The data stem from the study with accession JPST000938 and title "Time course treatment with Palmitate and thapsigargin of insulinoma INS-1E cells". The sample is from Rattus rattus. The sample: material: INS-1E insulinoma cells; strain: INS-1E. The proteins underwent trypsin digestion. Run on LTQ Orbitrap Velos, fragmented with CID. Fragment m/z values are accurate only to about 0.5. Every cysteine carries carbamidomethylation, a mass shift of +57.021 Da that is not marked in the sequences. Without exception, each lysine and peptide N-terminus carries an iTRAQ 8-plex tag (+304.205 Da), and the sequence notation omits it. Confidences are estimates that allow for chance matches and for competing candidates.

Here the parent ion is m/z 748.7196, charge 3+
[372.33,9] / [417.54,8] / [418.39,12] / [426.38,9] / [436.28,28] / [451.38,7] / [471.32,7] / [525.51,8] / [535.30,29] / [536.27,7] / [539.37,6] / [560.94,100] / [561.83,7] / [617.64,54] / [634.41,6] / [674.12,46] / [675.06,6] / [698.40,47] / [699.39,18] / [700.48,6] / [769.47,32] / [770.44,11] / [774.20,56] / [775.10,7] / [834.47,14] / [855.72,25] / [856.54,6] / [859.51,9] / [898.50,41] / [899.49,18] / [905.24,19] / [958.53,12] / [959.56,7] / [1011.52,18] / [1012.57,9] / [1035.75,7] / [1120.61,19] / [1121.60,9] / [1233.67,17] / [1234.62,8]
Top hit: LSEEASQALIEAYVNM[+15.9949]R
Confidence: 99%
Other contenders: nothing close
Modifications: oxidation on M16 | Formula: C89[13C]7H158N25[15N]O33S | Calculated mass: 2243.1411 Da | Error: -1.8 ppm | Share of listed intensity explained: 86% | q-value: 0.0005 | Precursor neutral mass: 2243.137 Da
What each peak is: 418.39 -> b1; 436.28 -> y3; 525.51 -> b7^2+; 535.30 -> y4; 536.27 -> y4 isotope; 560.94 -> b8^2+; 617.64 -> b9^2+; 634.41 -> b3; 674.12 -> b10^2+; 698.40 -> y5; 699.39 -> y5 isotope; 769.47 -> y6; 770.44 -> y6 isotope; 774.20 -> b12^2+; 834.47 -> b5; 855.72 -> b13^2+; 898.50 -> y7; 899.49 -> y7 isotope; 905.24 -> b14^2+ or y16-H2O^2+; 1011.52 -> y8; 1012.57 -> y8 isotope; 1035.75 -> b16^2+; 1120.61 -> b8; 1121.60 -> b8 isotope; 1233.67 -> b9; 1234.62 -> b9 isotope